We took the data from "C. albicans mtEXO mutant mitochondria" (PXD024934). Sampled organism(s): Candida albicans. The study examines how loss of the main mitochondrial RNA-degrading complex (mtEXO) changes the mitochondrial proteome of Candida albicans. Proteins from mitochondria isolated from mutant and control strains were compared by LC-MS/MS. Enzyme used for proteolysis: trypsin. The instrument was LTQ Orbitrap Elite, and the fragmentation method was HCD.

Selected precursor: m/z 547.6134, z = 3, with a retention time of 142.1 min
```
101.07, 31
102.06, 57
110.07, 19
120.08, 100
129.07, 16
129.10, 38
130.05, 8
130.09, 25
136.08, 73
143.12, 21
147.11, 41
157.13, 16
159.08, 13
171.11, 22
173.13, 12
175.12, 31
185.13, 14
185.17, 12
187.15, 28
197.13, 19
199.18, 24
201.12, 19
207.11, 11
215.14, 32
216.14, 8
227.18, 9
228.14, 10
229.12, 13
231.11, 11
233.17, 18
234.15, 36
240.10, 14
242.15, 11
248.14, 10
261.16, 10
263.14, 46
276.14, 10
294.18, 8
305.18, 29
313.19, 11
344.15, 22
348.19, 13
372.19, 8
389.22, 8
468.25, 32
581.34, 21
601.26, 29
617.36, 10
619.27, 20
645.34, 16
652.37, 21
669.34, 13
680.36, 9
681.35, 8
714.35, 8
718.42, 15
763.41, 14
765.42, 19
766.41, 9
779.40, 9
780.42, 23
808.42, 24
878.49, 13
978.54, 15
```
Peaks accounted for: y1 +K (147.11); y2 +S (234.15); y3 +A (305.18); y4 +Y (468.25); y5 +L (581.34); y6 +A (652.37); y7 +Q (780.42); b2 +QF (276.14); b3 +I (389.22); b5 +DD (619.27); y1-H2O (129.10); y1-NH3 (130.09); y2-H2O (216.14); y7-NH3 (763.41); b3-NH3 (372.19); b5-H2O (601.26); b6-H2O (714.35); a1 (101.07); a2 (248.14); internal AL-CO (157.13); internal AS (159.08); internal AL (185.13); internal ID-CO (201.12); internal ID (229.12); internal FI-CO (233.17); internal FI (261.16); internal QAL (313.19); internal IDD (344.15); internal ALY (348.19); Imm-E (102.06); Imm-F (120.08); Imm-Y (136.08)
Best hit: QFIDDLEQALYASK
P(correct): 99%
Modified residues: none; Theoretical neutral mass: 1639.8094 Da; Error: +5.5 ppm; Backbone bonds with an ion: 10 of 13; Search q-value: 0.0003; Neutral mass: 1639.818 Da; Residues the ladder does not order: Q1-F2, L6-E7